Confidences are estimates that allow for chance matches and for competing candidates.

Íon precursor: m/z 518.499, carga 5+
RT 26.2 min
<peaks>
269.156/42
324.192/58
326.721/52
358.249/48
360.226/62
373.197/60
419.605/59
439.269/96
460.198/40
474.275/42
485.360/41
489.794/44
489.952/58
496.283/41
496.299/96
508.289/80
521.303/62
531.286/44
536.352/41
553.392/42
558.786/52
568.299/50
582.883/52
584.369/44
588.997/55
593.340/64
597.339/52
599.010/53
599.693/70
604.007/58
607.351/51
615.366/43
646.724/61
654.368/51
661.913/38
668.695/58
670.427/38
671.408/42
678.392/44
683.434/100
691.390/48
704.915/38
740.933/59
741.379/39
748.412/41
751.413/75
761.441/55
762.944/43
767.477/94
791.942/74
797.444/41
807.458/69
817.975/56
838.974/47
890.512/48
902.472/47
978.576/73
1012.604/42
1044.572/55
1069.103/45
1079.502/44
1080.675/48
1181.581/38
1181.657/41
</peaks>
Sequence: SVKDTDLSRNIPGKVKVSAPNLLH (90%)
Mods: none | Formula: C113H194N34O35 | Share of listed intensity explained: 16% | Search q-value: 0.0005 | Protein's organism: Mus musculus | Neutral mass: 2587.459 Da | Residues whose order the peaks leave open: S1-T5, D6-N10, I11-V15, K16-V17, S18-A19, N21-L22, L23-H24
Fragment ions:
269.156	y2
489.794	y9(2+)
496.283	y4
531.286	b5
558.786	b10(2+)
593.340	y5
671.408	y13-18(2+)
741.379	b7-18
751.413	y7
797.444	b15-17(2+)
978.576	y9

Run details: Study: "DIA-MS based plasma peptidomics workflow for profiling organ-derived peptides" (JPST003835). The sample comes from Mus musculus. Experimental condition: material: liver; extract: endogenous peptide extract. A protease was not used on the sample before the peptides were measured. Data were collected on timsTOF HT.